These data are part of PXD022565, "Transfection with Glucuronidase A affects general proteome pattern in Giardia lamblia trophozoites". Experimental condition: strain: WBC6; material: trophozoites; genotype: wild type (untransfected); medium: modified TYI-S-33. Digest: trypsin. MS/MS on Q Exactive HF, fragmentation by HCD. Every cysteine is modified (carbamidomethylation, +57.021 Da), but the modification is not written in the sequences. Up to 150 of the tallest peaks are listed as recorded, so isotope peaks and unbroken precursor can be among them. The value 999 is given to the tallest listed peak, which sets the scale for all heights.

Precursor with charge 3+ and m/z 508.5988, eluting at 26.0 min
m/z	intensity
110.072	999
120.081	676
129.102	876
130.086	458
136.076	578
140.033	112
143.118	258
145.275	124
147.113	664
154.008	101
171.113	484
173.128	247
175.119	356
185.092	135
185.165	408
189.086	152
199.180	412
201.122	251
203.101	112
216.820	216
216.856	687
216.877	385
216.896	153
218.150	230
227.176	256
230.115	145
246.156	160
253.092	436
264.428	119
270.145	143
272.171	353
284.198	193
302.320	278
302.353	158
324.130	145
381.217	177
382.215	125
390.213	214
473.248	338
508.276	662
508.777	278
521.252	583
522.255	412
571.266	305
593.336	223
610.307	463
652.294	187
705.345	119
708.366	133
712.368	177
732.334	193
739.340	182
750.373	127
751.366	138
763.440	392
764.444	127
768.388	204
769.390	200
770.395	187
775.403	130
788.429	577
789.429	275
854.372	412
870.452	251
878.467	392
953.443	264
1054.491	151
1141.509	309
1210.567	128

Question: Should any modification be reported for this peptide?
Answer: No, none to report.

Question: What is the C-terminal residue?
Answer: R, that is, arginine.

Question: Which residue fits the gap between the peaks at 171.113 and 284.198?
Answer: Gap of 113.085 observed, consistent with residue mass 113.084 for leucine or isoleucine (L/I).

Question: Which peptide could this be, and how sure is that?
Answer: IGLVSTVDEHSNPR (very strong, 99%)

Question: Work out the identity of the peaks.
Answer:
  110.072 immonium H
  143.118 a2
  171.113 b2
  175.119 y1
  272.171 y2
  284.198 b3
  473.248 y4
  571.266 y10++
  610.307 y5
  739.340 y6
  854.372 y7
  953.443 y8
  1054.491 y9
  1141.509 y10
Another precursor seems to contribute: KGGFMMTGTTQYAK [z=3] - y1 147.113, y2 218.150, b4 390.213, b5 521.252, b6 652.294, y7 768.388